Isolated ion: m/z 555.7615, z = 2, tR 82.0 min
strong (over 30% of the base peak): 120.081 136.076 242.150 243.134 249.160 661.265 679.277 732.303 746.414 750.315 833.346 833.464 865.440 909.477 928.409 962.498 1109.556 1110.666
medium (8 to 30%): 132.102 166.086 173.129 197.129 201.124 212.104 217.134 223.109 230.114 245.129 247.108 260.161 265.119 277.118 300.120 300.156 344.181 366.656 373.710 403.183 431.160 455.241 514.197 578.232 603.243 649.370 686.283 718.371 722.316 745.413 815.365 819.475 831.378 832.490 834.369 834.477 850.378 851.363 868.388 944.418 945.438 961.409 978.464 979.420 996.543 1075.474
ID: FPDSMTATQL
Probability correct: 99%
Other contenders: none found
Molecular formula: C48H75N11O17S
Monoisotopic mass: 1109.5063 Da
Precursor error: +1.9 ppm
Matched intensity: 40%
Cleavages seen: 6 of 9
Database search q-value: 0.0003
From protein: RNA-binding protein 39 (RBM39, Q14498)
Precursor neutral mass: 1109.508 Da
Order not fixed by the main ion series: F1-P2, D3-M5
Annotation: b8-H2O (833.346) | F immonium (120.081) | b7 (750.315) | y2-NH3 (243.134) | b6-H2O (661.265) | y2-H2O (242.150) | b7-H2O (732.303) | b6 (679.277) | y1 (132.102) | a2 (217.134) | b8 (851.363) | b9 (979.420) | b5 (578.232) | b9-H2O (961.409) | a7 (722.316) | internal PDSMTA (603.243) | y2 (260.161) | internal PDSM (431.160) | b2 (245.129) | internal PDS (300.120) | y9-H2O (945.438) | y3-NH3 (344.181)
Likely also present: FPFTREEAL, charge 2, m/z 555.29; its peaks: y6 (718.371) | y7 (865.440) | y8 (962.498) | b8 (978.464)

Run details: The sample was prepared from Homo sapiens. Recorded for this sample: material: primary tumor tissue (large intestine); clinical group: colorectal adenocarcinoma; extract: HLA class I peptides (W6/32 immunoprecipitation). Take into account that no protease digestion was applied to these peptides. MS used: Orbitrap Ascend.